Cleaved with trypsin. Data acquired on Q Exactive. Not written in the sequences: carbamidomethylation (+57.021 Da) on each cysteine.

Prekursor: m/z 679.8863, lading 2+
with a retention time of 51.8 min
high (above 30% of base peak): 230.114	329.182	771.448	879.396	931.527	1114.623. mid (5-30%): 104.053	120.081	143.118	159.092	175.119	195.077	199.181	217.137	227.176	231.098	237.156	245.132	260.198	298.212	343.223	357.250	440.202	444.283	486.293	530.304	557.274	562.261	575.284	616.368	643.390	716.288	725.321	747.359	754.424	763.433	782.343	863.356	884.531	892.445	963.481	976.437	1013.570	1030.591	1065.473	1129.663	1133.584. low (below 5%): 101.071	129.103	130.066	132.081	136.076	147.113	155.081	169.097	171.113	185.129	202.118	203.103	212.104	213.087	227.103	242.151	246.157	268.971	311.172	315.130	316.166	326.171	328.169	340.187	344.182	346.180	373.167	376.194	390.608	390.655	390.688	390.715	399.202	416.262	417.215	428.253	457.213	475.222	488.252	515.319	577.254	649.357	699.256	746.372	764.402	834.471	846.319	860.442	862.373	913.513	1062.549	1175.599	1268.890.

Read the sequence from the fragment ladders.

The precursor's neutral mass is 1357.758 Da, given m/z 679.8863 and charge 2+.

Starting from water plus a proton (19.018), the y series reads from the C-terminus:
y1 147.113: +128.095 = K
y2 260.198: +113.085 = L/I
y3 357.250: +97.052 = P
y4 444.283: +87.033 = S
y5 515.319: +71.036 = A
y6 616.368: +101.049 = T
y7 763.433: +147.065 = F
y8 834.471: +71.038 = A
y9 931.527: +97.056 = P
y10 1030.591: +99.064 = V
y11 1129.663: +99.072 = V
From the end of the y ladder to the whole peptide (MH+): 229.10 = a mass that would fit Q + T

b ladder, starting at 1.007 for a proton, read from the N-terminus:
b2 230.114: +229.107 = a mass that would fit Q + T
b3 329.182: +99.068 = V
b4 428.253: +99.071 = V

That gives {229.107}VVPAFTASPLK; these steps do not settle the rest. Read L as L or I.

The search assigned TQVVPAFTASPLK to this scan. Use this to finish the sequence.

- TQ: calculated 229.106, observed 229.107
The whole peptide comes to 1357.761 Da, against 1357.758 measured.

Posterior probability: 0.99
Peak labels: {"147.113": "y1", "260.198": "y2", "357.250": "y3", "444.283": "y4", "515.319": "y5", "616.368": "y6", "763.433": "y7", "834.471": "y8", "931.527": "y9", "1030.591": "y10", "1129.663": "y11", "230.114": "b2", "329.182": "b3", "428.253": "b4", "129.103": "y1-H2O", "913.513": "y9-H2O", "1013.570": "y10-NH3", "212.104": "b2-H2O", "213.087": "b2-NH3", "311.172": "b3-H2O", "202.118": "a2", "316.166": "int. PAF", "417.215": "int. PAFT", "488.252": "int. PAFTA", "575.284": "int. PAFTAS", "101.071": "imm. Q", "120.081": "imm. F"}
Likely interfering peptide: MITEIQLNAVAR [z=2] - y1 175.119, b2 245.132, y2 246.157, b3 346.180, y4 416.262, b4 475.222, y5 530.304, y6 643.390, y7 771.448, y8 884.531, y10 1114.623